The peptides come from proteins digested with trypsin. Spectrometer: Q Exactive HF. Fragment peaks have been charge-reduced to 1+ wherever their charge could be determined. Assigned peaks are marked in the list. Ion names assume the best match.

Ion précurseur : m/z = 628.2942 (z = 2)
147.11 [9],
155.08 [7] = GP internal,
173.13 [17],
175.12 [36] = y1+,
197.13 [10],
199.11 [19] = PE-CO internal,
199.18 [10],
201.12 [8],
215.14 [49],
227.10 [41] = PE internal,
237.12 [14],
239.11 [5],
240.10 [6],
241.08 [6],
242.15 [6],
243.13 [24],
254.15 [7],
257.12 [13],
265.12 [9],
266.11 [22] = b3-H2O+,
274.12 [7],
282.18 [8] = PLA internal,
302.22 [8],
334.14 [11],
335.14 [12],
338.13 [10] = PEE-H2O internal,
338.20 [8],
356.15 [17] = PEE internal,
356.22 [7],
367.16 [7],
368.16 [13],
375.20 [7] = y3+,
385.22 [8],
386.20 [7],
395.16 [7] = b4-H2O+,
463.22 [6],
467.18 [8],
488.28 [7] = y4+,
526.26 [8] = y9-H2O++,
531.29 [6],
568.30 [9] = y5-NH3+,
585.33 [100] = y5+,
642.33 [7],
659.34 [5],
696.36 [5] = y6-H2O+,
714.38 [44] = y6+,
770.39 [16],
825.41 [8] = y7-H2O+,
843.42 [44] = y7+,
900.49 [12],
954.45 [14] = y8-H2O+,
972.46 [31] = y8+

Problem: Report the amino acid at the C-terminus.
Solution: Residue: arginine (R).

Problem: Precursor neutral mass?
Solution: The calculation (m/z − 1.00728) × 2 returns 1254.574 Da.

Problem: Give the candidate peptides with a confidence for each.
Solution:
* EGPEEEPLAER	99%

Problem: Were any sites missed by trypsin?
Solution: Zero.

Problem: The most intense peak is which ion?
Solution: The signal at m/z 585.33 corresponds to y5+, namely the last 5 residues (PLAER), charge 1+.

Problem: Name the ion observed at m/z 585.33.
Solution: The signal at m/z 585.33 is annotated y5+: the last 5 residues (PLAER), charge 1+.

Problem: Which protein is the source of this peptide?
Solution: Trinucleotide repeat-containing gene 18 protein (TNRC18, O15417), residues 1146 to 1156.